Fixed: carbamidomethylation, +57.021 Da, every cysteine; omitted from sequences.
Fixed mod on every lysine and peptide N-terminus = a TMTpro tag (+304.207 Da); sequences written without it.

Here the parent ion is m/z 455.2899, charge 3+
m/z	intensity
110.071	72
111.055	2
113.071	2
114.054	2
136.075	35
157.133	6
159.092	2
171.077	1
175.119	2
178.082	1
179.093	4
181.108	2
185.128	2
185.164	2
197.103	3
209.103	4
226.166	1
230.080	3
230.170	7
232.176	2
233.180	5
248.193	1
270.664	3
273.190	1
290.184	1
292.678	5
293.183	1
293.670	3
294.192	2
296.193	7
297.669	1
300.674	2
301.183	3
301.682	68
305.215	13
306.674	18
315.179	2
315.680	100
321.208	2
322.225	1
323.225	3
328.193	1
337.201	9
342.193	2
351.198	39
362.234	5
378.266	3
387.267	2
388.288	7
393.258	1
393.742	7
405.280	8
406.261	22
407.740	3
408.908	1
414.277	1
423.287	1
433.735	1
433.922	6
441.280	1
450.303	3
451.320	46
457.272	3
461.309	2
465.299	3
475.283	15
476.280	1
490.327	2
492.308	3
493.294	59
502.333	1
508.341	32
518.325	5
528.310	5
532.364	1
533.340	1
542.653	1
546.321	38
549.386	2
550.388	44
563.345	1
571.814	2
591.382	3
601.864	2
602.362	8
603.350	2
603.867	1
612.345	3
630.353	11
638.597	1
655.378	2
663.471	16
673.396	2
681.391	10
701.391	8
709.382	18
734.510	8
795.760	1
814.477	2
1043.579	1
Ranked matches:
  TSHAIVK (0.98)
Elemental formula: C49[13C]14H108N12[15N]4O16
Calculated monoisotopic mass: 1362.8480 Da
Mass error: -0.1 ppm
Matched intensity: 58%
Bond coverage: 6 of 6
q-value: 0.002
Organism: Homo sapiens
Measured neutral mass: 1362.848 Da
Residues whose order the peaks leave open: none
Fragment assignments: 110.071 [imm. H], 157.133 [int. AI-CO], 181.108 [int. HA-CO], 185.128 [int. AI], 209.103 [int. HA], 226.166 [y1²⁺], 305.215 [whole tag], 306.674 [b3-H2O²⁺], 315.680 [b3²⁺], 342.193 [b4-H2O²⁺], 351.198 [b4²⁺], 378.266 [a1], 406.261 [b1], 407.740 [b5²⁺], 451.320 [y1], 457.272 [b6²⁺], 465.299 [a2], 475.283 [b2-H2O], 493.294 [b2], 550.388 [y2], 602.362 [a3], 612.345 [b3-H2O], 630.353 [b3], 663.471 [y3], 673.396 [a4], 701.391 [b4], 734.510 [y4], 814.477 [b5]

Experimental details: Organism of origin: Homo sapiens. The sample: run type: fraction series; material: spinal cord tissue; extract: high-pH reversed-phase peptide fraction; fraction: 05. The protease here was trypsin. Fragmentation was carried out by HCD, with Orbitrap Astral as the instrument.